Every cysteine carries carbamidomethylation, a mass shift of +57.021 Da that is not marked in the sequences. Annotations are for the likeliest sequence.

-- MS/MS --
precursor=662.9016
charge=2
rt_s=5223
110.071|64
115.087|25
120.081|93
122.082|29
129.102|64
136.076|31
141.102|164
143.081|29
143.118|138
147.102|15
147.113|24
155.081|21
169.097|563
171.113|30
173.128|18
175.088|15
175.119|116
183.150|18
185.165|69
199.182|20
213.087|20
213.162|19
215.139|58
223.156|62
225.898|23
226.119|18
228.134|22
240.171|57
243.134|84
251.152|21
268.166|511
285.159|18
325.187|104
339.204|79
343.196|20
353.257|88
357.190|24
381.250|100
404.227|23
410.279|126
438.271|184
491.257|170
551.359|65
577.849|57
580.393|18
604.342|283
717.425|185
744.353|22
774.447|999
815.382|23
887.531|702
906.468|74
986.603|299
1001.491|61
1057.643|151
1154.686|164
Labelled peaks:
y1: 175.119
y3: 404.227
y4: 491.257
y5: 604.342
y6: 717.425
y7: 774.447
y8: 887.531
y9: 986.603
y10: 1057.643
y11: 1154.686
y11++: 577.849
b2: 171.113
b3: 268.166
b4: 339.204
b5: 438.271
b6: 551.359
a2: 143.118
a3: 240.171
a5: 410.279
PA-CO internal: 141.102
PA internal: 169.097
VL-CO internal: 185.165
VL internal: 213.162
IPAV internal: 381.250
Top candidate: GIPAVLGIISTQR
Posterior probability: 0.99
Modified residues: none; Elemental formula: C59H105N17O17; Backbone bonds with an ion: 10 of 12; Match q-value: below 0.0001; From protein: Methyltransferase (LOC101251208, A0A3Q7IMD4); Residues: 239-251; Observed mass: 1323.789 Da

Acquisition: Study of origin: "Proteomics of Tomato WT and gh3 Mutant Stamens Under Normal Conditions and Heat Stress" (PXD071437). The analysed material came from Solanum lycopersicum. Conditions of this sample: strain: Micro-Tom; material: stamens from 10 mm floral buds. Cleavage enzyme: trypsin. These spectra were measured on Q Exactive.